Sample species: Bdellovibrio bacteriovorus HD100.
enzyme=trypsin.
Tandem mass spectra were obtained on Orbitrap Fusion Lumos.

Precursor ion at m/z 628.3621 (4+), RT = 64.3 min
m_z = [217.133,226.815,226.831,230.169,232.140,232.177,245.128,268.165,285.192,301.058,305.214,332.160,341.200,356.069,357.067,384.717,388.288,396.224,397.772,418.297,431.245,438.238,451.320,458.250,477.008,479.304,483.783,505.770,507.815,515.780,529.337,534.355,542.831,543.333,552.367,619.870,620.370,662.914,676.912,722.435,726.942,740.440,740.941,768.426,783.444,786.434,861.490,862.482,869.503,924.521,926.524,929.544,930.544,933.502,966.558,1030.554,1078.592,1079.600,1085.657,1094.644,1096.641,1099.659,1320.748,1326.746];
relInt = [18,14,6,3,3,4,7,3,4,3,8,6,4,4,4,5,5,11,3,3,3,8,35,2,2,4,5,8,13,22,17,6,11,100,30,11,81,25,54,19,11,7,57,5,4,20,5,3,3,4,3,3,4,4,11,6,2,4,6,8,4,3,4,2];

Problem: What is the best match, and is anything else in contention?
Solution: [TMTpro]-GK[TMTpro]YGAPGLQPFSM[Oxidation]TK[TMTpro] (very strong, 99%)

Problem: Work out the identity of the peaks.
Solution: y1 (451.32) | y2 (552.37) | y4 (786.43) | y5 (933.50) | y6 (1030.55) | y6 2+ (515.78) | b2 2+ (397.77) | b3 2+ (479.30) | b4 2+ (507.82) | b5 (1085.66) | b5 2+ (543.33) | b7 2+ (620.37) | b8 2+ (676.91) | b9 2+ (740.94) | y2-H2O (534.36) | y3-H2O 2+ (341.20) | y4-CH4SO (722.44) | y4-H2O (768.43) | y4-H2O 2+ (384.72) | y5-CH4SO (869.50) | y5-H2O 2+ (458.25) | y6-CH4SO (966.56) | y6-CH4SO 2+ (483.78) | int PF-CO (217.13) | int PF (245.13) | int PGL (268.17) | int PFS (332.16) | int PGLQ (396.22) | whole tag (305.21)

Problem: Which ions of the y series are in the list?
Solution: y1, y2, y4, y5 and y6.

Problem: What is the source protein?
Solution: Copper-containing nitrite reductase (Bd2608, Q6MK08), residues 193 to 207.

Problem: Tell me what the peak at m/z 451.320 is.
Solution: m/z 451.320 represents y1, namely the last residue (K), charge 1+.